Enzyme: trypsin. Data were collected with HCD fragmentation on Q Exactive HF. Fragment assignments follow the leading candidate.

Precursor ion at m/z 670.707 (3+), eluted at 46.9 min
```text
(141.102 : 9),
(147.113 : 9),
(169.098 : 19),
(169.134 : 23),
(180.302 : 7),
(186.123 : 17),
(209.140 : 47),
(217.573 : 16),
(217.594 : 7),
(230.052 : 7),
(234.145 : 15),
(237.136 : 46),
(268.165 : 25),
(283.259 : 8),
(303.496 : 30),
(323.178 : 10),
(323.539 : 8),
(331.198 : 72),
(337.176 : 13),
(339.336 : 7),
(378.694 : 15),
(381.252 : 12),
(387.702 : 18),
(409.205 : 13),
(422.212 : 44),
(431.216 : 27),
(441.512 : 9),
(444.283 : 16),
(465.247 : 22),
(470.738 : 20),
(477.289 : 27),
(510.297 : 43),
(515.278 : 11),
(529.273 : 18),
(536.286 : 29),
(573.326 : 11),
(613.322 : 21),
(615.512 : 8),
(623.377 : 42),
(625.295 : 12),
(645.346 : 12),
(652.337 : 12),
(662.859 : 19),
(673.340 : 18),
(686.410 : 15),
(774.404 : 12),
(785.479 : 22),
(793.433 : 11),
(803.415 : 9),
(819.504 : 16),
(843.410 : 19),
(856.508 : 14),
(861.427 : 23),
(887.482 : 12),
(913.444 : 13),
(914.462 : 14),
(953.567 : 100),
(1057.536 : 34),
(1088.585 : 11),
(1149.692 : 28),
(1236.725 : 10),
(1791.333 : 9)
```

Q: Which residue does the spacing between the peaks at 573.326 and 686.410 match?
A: The spacing comes out at 113.084. That corresponds to leucine or isoleucine (L/I), residue mass 113.084.

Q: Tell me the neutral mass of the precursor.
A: From (m/z − 1.00728) × 3 we get 2009.099 Da.

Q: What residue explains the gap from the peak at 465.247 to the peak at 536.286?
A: Here the gap is 71.039, a match for alanine (A) with its residue mass of 71.037.

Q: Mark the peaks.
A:
ion	m/z
y1	147.113
y2	234.145
y3	331.198
y4	444.283
y5	573.326
y6	686.410
y7	785.479
y8	856.508
y9	953.567
y9++	477.289
y11	1149.692
y12	1236.725
b2	237.136
b4	465.247
b5	536.286
b6	673.340
b6++	337.176
b7++	387.702
b8	861.427
b8++	431.216
b10	1057.536
b10++	529.273
b12++	613.322
b13++	662.859
b7-H2O++	378.694
b8-H2O	843.410
b8-H2O++	422.212
b9-H2O++	470.738
a2	209.140
a6	645.346
int(PA-CO)	141.102
int(PA)	169.098
int(VPA)	268.165
int(PAVL)	381.252
int(PAVLE)	510.297
int(PAVLEI)	623.377

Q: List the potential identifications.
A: HVIDAHTSPVPAVLEIPSK (99%)

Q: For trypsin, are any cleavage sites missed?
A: Count: 0.